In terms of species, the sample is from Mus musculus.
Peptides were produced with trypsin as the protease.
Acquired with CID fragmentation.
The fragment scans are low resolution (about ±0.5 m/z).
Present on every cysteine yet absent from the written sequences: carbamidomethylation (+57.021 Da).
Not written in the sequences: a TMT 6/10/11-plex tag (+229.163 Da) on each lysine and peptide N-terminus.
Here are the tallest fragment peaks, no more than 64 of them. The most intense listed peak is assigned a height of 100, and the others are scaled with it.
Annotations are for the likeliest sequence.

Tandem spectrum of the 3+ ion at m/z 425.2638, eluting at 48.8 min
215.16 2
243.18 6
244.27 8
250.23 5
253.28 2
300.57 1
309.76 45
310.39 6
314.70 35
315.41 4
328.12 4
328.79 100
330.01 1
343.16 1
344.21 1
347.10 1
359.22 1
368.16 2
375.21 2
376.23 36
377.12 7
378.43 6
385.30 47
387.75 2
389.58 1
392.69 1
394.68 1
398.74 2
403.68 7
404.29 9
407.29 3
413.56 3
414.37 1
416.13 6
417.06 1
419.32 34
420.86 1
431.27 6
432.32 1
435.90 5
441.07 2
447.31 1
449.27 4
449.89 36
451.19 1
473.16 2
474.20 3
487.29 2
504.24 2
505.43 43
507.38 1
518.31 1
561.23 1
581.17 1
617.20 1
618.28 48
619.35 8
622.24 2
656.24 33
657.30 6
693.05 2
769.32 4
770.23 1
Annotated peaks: 244.27: y2-H2O(2+); 309.76: y3(2+); 328.79: b4(2+); 376.23: y1; 377.12: y1 M+1; 385.30: b5(2+); 419.32: prec-H2O(3+); 449.89: b6(2+); 505.43: y2; 618.28: y3; 619.35: y3 M+1; 656.24: b4; 657.30: b4 M+1; 769.32: b5; 770.23: b5 M+1
First choice: TVPEIEK
Confidence in the match: leaning
Measured neutral mass: 1272.770 Da